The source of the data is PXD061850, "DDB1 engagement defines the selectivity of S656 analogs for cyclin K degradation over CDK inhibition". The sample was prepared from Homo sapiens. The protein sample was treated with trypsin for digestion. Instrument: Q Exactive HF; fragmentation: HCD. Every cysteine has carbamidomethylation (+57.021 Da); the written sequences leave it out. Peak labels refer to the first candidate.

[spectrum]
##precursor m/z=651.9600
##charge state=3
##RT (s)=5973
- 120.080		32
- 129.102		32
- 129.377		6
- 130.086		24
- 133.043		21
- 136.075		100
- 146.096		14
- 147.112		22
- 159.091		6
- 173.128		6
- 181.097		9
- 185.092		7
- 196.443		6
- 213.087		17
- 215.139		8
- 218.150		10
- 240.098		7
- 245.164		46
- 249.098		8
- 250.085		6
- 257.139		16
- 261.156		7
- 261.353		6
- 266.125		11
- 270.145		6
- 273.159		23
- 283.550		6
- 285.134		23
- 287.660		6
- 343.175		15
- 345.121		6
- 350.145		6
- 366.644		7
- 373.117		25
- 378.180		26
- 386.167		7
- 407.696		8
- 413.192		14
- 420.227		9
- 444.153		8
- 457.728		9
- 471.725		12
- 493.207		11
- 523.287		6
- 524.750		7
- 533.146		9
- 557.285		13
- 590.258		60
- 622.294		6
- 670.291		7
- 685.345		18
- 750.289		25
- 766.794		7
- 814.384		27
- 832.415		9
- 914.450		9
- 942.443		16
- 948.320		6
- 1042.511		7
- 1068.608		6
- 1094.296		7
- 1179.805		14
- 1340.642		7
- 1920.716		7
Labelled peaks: [(120.080, "immonium F"), (129.102, "y1-H2O"), (130.086, "y1-NH3"), (133.043, "immonium C(cam)"), (136.075, "immonium Y"), (146.096, "a1"), (147.112, "y1"), (185.092, "int PD-CO"), (213.087, "int PD"), (218.150, "y2"), (245.164, "a2"), (257.139, "int FH-CO"), (266.125, "int HQ"), (270.145, "b4-H2O 2+"), (273.159, "b2"), (285.134, "int FH"), (343.175, "b5 2+"), (366.644, "y6-H2O 2+"), (373.117, "int CPD"), (378.180, "y3"), (386.167, "int QEQ"), (407.696, "b6 2+"), (413.192, "int FHQ"), (420.227, "b3"), (444.153, "int PDCA"), (471.725, "b7 2+"), (493.207, "y4"), (533.146, "int CPDC"), (557.285, "b4"), (590.258, "y5"), (685.345, "b5"), (750.289, "y6"), (814.384, "b6"), (914.450, "a7"), (942.443, "b7")]
Matches:
#1 (+26)-FVFHQEQVYCPDCAK [0.90]
PTMs: an acetaldehyde adduct on the N-terminus; Calculated mass: 1952.8549 Da; Precursor mass error: +1.7 ppm; Cleavages seen: 12 of 14; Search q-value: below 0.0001; Order not shown by the fragments: F1-V2, V8-Y9